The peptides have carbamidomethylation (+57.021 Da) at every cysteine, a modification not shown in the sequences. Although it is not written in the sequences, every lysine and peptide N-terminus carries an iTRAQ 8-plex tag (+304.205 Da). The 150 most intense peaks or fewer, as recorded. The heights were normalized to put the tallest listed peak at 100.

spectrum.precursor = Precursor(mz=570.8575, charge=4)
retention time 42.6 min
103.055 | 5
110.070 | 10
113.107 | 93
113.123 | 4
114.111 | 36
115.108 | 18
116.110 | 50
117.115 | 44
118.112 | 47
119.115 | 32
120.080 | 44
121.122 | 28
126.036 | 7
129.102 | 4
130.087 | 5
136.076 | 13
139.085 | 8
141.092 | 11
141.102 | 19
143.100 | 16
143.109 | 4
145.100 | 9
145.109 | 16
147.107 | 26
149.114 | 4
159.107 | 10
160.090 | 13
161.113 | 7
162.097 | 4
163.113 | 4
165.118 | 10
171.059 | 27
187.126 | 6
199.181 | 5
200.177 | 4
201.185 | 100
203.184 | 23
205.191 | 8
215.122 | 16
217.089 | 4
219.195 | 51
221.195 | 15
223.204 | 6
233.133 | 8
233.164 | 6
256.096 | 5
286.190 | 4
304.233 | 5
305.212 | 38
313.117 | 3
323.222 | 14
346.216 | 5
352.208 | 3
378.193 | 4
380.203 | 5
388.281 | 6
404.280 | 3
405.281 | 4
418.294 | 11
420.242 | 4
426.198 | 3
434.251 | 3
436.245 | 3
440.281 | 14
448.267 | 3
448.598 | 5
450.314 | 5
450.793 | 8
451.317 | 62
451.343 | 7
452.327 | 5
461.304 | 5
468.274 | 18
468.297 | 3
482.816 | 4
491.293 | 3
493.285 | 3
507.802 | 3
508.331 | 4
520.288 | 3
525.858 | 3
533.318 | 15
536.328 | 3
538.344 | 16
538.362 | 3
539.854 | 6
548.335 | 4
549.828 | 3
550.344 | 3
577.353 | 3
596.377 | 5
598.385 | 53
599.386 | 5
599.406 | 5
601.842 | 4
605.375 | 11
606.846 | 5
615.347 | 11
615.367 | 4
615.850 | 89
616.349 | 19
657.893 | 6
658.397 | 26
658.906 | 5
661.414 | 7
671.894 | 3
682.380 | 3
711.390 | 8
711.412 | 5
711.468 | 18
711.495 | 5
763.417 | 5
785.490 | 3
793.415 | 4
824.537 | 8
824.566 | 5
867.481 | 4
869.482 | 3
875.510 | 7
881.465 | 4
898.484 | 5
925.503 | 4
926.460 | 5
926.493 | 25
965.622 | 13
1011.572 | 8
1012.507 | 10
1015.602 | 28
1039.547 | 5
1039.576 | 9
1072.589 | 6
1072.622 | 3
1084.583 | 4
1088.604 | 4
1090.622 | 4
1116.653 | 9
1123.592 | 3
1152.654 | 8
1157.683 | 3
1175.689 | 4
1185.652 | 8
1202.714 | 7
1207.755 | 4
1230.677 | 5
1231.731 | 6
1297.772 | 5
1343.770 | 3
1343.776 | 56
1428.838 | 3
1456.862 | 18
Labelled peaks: 451.32 [y1 +K], 598.39 [y2 +F], 711.47 [y3 +L], 525.86 [y6^2 +LLI], 468.27 [b1 +Y], 450.79 [b2^2 +K], 1015.60 [b3 +D], 1116.65 [b4 +T], 1230.68 [b5 +N], 615.85 [b5^2], 1343.78 [b6 +L], 1456.86 [b7 +L], 549.83 [b4-H2O^2], 606.85 [b5-H2O^2], 440.28 [a1], 136.08 [Imm-Y], 305.21 [tag ion], 113.11 [tag reporter], 113.12 [tag reporter], 114.11 [tag reporter], 115.11 [tag reporter], 116.11 [tag reporter], 117.12 [tag reporter], 118.11 [tag reporter], 119.12 [tag reporter], 121.12 [tag reporter], 599.39 [y2 isotope], 616.35 [b5^2 isotope]
Proposed peptides:
- YKDTNLLILFK, 99%
Mods: only the fixed ones; Chemical formula: C87[13C]21H178N23[15N]3O26; Precursor error: -0.5 ppm; Protein match: Lupus La protein homolog (Ssb, P32067); Location: 175-185; Measured neutral mass: 2279.401 Da; Residues whose order the peaks leave open: none

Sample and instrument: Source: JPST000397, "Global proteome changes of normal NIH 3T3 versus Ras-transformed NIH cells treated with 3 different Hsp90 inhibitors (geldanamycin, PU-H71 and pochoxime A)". Derived from Mus musculus. Sample details: material: cultured fibroblast cells; time: 24 h treatment; medium: DMEM with 10% fetal bovine serum; mixed in run: normal NIH-3T3 and Ras-transformed NIH-3T3 cells treated with vehicle (DMSO), geldanamycin, PU-H71 or pochoxime A. The protease here was trypsin. Analysis was carried out on TripleTOF 5600.